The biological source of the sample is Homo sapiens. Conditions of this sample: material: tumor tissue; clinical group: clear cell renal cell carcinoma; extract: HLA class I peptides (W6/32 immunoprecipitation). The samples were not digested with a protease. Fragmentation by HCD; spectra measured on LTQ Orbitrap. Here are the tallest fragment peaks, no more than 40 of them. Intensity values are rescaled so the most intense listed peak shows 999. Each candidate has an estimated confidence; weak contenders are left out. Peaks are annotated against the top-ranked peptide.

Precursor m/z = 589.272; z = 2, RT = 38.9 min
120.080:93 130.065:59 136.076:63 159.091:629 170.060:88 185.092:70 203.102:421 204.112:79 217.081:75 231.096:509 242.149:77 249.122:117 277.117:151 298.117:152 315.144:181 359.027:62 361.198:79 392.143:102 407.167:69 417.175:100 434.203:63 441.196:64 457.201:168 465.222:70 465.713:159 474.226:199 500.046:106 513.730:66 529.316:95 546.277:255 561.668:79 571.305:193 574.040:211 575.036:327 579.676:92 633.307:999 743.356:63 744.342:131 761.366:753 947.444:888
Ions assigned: 633.307: y5; 947.444: y7; 761.366: y6; 159.091: immonium W; 231.096: b2; 203.102: a2; 546.277: y4; 474.226: y7 2+; 315.144: internal WQ; 465.713: y7-NH3 2+; 744.342: y6-NH3; 417.175: b3; 361.198: y2; 465.222: y7-H2O 2+; 743.356: y6-H2O
Best match: TEWQSGQRW (prob. 99%)
PTMs: none; Calculated monoisotopic mass: 1176.5312 Da; Intensity explained: 67%; Cleavages seen: 5 of 8; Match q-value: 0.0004; Protein's organism: Homo sapiens; Neutral mass: 1176.529 Da; Stretches of unproven order: T1-E2, G6-Q7, R8-W9